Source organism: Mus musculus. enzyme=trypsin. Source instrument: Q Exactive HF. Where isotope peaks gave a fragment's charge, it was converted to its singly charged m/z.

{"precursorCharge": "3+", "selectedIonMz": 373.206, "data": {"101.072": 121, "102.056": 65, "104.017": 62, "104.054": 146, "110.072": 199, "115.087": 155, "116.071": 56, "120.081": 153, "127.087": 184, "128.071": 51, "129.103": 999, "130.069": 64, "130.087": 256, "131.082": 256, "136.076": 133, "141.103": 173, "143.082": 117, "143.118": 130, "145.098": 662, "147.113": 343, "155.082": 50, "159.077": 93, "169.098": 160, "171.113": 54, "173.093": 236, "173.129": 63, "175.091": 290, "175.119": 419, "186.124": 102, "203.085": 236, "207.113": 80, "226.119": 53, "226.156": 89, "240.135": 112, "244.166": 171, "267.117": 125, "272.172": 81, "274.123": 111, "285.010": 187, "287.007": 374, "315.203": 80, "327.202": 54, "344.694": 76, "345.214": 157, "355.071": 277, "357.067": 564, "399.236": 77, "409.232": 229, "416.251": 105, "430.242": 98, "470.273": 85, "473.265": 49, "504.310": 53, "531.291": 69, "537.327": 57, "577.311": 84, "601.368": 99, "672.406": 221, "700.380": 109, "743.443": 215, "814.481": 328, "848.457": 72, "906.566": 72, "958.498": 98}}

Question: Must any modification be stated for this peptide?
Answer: Yes, report carbamidomethylation on K7.

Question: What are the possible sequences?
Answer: TAMAAAK[Carbamidomethyl]APTK [0.90]

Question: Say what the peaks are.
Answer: [(147.11, "y1"), (345.21, "y3"), (416.25, "y4"), (601.37, "y5"), (672.41, "y6"), (743.44, "y7"), (814.48, "y8"), (473.27, "y9++"), (173.09, "b2"), (129.10, "y1-H2O"), (130.09, "y1-NH3"), (116.07, "y2-NH3++"), (327.20, "y3-H2O"), (155.08, "b2-H2O"), (145.10, "a2"), (274.12, "internal AMA"), (399.24, "internal AAAK[Carbamidomethyl]"), (104.05, "imm M")]

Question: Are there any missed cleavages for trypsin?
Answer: No missed sites.